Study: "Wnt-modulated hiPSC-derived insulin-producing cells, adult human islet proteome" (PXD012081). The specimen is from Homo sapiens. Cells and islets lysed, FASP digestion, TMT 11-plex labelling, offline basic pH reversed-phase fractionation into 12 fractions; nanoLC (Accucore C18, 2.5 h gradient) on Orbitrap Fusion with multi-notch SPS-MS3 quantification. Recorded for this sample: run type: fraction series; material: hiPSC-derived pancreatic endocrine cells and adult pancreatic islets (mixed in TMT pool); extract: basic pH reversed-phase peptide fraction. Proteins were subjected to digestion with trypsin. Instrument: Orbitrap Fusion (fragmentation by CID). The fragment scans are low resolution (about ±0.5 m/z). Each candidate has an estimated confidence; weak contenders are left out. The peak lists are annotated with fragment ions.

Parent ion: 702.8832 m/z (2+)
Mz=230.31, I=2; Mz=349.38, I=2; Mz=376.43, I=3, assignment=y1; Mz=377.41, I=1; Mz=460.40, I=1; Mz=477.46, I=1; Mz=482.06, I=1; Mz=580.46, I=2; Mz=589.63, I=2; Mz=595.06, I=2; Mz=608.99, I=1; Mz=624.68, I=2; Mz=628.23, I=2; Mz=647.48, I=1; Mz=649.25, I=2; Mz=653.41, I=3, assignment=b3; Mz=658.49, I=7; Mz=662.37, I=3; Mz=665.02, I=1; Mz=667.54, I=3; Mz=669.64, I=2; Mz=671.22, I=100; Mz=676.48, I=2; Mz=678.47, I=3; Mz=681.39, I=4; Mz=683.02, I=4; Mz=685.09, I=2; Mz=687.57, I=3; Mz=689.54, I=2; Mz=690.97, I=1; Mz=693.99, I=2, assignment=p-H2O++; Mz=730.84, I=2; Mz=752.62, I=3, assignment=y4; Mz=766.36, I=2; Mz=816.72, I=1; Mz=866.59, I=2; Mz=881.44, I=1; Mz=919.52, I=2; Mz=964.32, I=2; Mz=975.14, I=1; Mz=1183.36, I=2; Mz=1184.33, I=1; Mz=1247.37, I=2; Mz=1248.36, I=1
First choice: (tmt)-FM(ox)EQFTK(tmt) 90%
Modifications: a TMT 6/10/11-plex tag on the N-terminus, oxidation on M2 and a TMT 6/10/11-plex tag on K7 | Molecular formula: C59[13C]8H103N11[15N]2O17S | Theoretical neutral mass: 1403.7525 Da | Precursor mass error: -0.4 ppm | Matched intensity: 5% | Backbone bonds with an ion: 2 of 6 | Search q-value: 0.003 | Protein match: Huntingtin-interacting protein 1 (HIP1, O00291) | Location: 262-268 | Observed mass: 1403.752 Da